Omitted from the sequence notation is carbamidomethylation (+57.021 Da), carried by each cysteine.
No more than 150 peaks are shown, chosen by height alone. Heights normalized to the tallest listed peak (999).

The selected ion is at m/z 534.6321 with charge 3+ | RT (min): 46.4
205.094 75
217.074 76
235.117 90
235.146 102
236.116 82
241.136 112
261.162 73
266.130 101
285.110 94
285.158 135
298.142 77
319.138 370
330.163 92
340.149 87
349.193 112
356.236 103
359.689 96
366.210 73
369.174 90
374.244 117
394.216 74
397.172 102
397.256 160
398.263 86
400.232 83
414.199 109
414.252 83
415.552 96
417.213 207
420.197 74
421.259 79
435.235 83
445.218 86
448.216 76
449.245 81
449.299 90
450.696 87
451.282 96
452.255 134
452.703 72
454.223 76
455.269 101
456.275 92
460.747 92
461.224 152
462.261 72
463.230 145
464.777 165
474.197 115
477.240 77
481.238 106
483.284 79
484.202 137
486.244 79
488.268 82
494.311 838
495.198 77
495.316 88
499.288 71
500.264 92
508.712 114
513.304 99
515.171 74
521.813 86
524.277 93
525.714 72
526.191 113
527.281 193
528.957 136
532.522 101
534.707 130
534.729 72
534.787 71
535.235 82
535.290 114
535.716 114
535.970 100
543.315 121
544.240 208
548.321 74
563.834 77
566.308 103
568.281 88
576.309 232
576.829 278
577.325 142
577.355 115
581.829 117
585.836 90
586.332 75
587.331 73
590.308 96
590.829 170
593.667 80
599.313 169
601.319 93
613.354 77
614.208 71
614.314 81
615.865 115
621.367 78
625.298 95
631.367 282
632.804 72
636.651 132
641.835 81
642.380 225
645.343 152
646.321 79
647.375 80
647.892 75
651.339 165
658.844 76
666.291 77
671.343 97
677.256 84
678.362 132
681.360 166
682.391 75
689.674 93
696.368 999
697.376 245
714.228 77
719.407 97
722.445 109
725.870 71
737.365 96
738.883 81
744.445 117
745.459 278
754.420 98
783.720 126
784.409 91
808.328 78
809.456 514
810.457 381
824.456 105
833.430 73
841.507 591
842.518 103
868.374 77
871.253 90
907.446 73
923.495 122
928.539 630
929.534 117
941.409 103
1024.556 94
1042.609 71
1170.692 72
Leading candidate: FGNLEISPIHPHLK (very high)
Mods: none; Precursor error: +1.2 ppm; Share of listed intensity explained: 25%; Bond coverage: 9 of 13; Neutral mass: 1600.874 Da
Marked peaks: 494.311 is y_4, 928.539 is y_8, 841.507 is y_7, 319.138 is b_3, 631.367 is y_5, 576.829 is y_10-18^2, 642.380 is y_11^2, 544.240 is b_5-17, 464.777 is y_8^2, 397.256 is y_3, 528.957 is parent-17^3, 285.158 is int(GNL), 744.445 is y_6, 414.199 is int(GNLE), 842.518 is y_7 iso1, 719.407 is y_13-17^2, 585.836 is y_10^2, 495.316 is y_4 iso1, 398.263 is y_3 iso1, 435.235 is int(SPIH), 421.259 is y_7^2, 205.094 is b_2

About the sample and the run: Taxonomy: Adineta vaga. Sample conditions: material: whole animal soluble protein extract. The protein sample was treated with trypsin for digestion. Mass spectrometer: timsTOF Pro.